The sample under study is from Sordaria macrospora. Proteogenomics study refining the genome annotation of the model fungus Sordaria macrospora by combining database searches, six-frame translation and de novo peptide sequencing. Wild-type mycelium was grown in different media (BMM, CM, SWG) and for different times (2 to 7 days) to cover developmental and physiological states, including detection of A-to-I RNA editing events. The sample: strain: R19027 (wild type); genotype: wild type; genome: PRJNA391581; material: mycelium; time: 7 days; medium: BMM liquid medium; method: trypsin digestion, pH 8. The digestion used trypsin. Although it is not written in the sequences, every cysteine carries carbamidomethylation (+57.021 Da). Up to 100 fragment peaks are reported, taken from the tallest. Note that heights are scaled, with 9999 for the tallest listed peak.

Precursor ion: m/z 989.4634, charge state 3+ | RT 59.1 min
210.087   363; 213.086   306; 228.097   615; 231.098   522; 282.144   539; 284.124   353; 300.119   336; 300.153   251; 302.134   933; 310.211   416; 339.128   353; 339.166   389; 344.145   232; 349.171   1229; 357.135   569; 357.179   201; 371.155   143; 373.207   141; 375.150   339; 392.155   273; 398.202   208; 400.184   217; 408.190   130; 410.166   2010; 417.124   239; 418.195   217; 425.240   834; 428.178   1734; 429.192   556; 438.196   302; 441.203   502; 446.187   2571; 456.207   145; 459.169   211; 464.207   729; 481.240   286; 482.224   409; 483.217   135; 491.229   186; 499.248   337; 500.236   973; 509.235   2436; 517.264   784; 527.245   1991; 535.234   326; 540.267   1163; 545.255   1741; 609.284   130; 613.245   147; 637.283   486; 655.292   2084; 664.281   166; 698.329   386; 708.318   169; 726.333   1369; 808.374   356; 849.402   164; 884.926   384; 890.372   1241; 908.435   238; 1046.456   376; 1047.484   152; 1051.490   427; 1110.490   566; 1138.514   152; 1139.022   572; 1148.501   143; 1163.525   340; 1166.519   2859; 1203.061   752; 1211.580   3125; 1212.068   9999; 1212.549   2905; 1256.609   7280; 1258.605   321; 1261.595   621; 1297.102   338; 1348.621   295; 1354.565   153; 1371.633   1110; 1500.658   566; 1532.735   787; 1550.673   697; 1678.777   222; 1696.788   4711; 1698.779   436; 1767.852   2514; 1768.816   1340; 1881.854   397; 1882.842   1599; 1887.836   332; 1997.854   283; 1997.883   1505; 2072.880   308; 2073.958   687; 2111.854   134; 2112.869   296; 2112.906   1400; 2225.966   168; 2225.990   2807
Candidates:
* GSTEAVPVIDDDAPVEDPIRPEEADSDK [99%]
Modifications: none
Chemical formula: C124H196N32O52
Theoretical neutral mass: 2965.3676 Da
Explained intensity: 55%
Bond coverage: 18 of 27
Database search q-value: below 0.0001
Observed mass: 2965.368 Da
Order taken from the database: G1-E4, P7-V8, P14-V15, P18-I19, P21-E22, S26-K28
Peak labels: 213.086 -> int. DP, 228.097 -> b3-H2O, 231.098 -> int. TE, 282.144 -> int. EAV-H2O, 284.124 -> int. DAP, 300.153 -> int. EAV, 302.134 -> int. TEA, 310.211 -> int. PVI, 344.145 -> int. IDD, 349.171 -> y3, 357.135 -> b4-H2O, 375.150 -> b4, 417.124 -> int. DDDA, 418.195 -> a5, 425.240 -> int. PVID, 428.178 -> b5-H2O, 446.187 -> b5, 459.169 -> int. IDDD, 464.207 -> y4, 517.264 -> a6, 527.245 -> b6-H2O, 535.234 -> y5, 540.267 -> int. PVIDD, 545.255 -> b6, 655.292 -> int. PVIDDD, 664.281 -> y6, 890.372 -> y8, 1046.456 -> y9, 1203.061 -> y22-NH3^2, 1211.580 -> y22^2, 1256.609 -> y11, 1371.633 -> y12, 1500.658 -> y13, 1678.777 -> y15-H2O, 1696.788 -> y15, 1767.852 -> y16, 1882.842 -> y17, 1997.883 -> y18, 2112.906 -> y19, 2225.990 -> y20